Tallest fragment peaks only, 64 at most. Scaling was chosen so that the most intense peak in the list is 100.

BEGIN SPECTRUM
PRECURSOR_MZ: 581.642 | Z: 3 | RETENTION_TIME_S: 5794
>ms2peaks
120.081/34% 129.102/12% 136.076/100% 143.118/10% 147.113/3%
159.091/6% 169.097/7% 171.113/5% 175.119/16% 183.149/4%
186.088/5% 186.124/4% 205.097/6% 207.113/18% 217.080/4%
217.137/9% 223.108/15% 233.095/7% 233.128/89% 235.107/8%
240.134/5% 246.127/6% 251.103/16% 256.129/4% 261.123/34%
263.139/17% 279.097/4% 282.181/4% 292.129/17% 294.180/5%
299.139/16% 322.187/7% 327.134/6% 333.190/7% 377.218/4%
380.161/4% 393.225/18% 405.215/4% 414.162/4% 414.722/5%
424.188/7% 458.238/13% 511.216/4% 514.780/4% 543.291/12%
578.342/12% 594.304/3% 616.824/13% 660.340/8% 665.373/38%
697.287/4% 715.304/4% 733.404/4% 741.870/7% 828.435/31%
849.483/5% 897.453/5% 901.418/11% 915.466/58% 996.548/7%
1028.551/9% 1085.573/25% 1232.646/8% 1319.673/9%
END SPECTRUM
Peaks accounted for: 136.076 (imm Y), 120.081 (imm F), 251.103 (a2), 129.102 (y1-H2O), 996.548 (y8), 849.483 (y7), 279.097 (b2), 147.113 (y1)
Matches: {"YDGQIAVFGIEFQKK": 0.90}
Calculated mass: 1741.9039 Da
Backbone bonds with an ion: 4 of 14
Protein: THIF-type NAD/FAD binding fold domain-containing protein (NEMVEDRAFT_v1g69055, A7T5P1)
Residues: 42-56
Observed mass: 1741.904 Da

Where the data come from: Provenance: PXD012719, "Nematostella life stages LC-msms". The biological source of the sample is Nematostella vectensis. Proteins were subjected to digestion with trypsin. MS instrument: Q Exactive | fragmentation: HCD.